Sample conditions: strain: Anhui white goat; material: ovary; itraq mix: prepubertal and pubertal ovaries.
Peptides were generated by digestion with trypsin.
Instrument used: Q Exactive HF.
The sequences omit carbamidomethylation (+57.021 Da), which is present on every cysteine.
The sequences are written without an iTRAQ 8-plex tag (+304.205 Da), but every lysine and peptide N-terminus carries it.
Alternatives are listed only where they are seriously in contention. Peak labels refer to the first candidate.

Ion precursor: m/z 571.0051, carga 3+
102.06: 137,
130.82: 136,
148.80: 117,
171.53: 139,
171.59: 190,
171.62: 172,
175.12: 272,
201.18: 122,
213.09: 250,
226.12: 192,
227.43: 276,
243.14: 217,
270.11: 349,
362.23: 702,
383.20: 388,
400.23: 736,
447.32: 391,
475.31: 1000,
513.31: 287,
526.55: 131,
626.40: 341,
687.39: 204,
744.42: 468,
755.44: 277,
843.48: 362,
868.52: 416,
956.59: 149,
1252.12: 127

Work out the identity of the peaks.
175.12: y1; 400.23: y3; 513.31: y4; 626.40: y5; 755.44: y6; 868.52: y7; 362.23: b1; 475.31: b2; 687.39: b4; 744.42: b5; 843.48: b6; 383.20: y3-NH3; 447.32: a2; 213.09: internal-PD; 226.12: internal-PQ; 243.14: internal-LE; 270.11: internal-PDG; 102.06: E immonium

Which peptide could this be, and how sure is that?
{"GIPDGVLELIPQR": "99%"}

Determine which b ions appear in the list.
b1, b2, b4, b5 and b6.